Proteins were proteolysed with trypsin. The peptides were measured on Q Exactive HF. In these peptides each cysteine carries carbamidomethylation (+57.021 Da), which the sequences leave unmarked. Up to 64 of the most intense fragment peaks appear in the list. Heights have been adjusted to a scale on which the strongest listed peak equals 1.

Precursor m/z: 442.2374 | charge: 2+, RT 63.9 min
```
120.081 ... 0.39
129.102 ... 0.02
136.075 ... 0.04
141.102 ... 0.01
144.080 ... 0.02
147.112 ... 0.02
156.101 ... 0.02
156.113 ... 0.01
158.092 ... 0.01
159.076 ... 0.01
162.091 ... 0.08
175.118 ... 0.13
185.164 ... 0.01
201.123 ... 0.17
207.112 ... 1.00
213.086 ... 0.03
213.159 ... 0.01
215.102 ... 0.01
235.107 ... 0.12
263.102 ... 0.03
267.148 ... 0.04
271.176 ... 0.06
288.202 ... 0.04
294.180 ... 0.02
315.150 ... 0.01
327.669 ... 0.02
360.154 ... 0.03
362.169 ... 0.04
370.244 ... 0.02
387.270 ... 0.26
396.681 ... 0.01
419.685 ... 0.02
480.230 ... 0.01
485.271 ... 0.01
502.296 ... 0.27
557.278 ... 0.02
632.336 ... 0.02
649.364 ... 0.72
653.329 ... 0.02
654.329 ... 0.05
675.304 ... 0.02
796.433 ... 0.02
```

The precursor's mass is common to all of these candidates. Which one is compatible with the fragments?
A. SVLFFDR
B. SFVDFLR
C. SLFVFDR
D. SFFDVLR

D fits best. Totals of matched b and y ions: 2 for A, 5 for B, 3 for C and 7 for D.

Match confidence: 0.99
Labelled peaks: 175.12 y1, 288.20 y2, 387.27 y3, 502.30 y4, 649.36 y5, 796.43 y6, 235.11 b2, 158.09 y1-NH3, 271.18 y2-NH3, 370.24 y3-NH3, 485.27 y4-NH3, 632.34 y5-NH3, 207.11 a2, 185.16 internal-VL-CO, 213.16 internal-VL, 215.10 internal-DV, 263.10 internal-FD, 362.17 internal-FDV, 120.08 imm F